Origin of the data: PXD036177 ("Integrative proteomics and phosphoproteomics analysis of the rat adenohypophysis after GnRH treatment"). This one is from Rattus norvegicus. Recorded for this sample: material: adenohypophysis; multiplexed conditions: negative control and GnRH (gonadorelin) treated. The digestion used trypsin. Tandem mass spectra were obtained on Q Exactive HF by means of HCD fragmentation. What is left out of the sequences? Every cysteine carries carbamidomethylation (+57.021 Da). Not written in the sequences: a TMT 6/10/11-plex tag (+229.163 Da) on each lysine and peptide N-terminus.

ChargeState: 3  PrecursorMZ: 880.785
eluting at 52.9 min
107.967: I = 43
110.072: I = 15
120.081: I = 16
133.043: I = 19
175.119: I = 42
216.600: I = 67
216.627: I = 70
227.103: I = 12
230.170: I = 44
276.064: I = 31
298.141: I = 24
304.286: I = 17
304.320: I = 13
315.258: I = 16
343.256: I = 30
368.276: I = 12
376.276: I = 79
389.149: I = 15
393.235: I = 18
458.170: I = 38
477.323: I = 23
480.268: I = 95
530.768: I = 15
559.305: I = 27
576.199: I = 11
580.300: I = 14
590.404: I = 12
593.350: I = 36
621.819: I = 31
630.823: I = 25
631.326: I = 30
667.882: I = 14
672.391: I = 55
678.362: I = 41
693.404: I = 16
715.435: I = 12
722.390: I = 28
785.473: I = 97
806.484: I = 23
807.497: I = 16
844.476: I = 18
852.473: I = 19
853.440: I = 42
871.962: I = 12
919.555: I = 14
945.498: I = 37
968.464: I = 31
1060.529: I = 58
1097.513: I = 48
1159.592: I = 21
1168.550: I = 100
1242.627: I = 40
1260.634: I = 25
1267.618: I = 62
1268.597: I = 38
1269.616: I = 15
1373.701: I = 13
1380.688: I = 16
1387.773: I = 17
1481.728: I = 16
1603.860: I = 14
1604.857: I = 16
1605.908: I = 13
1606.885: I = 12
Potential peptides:
1. SQNLLCDVTIVAEDMEIPAHR [high, 99%]
Mods: only the fixed ones | Molecular formula: C109[13C]4H187N30[15N]O37S2 | Calculated mass: 2639.3250 Da | Share of listed intensity explained: 51% | Bonds covered: 16 of 20 | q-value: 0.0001 | Protein: Kelch-like protein 2 (Klhl2, F1LZF0) | Protein's organism: Rattus norvegicus | Residues whose order the peaks leave open: S1-N3, P18-H20
Peak annotations: 110.072 [Imm-H] | 133.043 [Imm-C(cam)] | 175.119 [y1] | 230.170 [cleaved tag] | 276.064 [int(CD)] | 389.149 [int(LCD)] | 480.268 [y4] | 559.305 [b3] | 593.350 [y5] | 672.391 [b4] | 722.390 [y6] | 785.473 [b5] | 853.440 [y7] | 945.498 [b6] | 968.464 [y8] | 1060.529 [b7] | 1097.513 [y9] | 1159.592 [b8] | 1168.550 [y10] | 1242.627 [b9-H2O] | 1260.634 [b9] | 1267.618 [y11] | 1380.688 [y12] | 1481.728 [y13]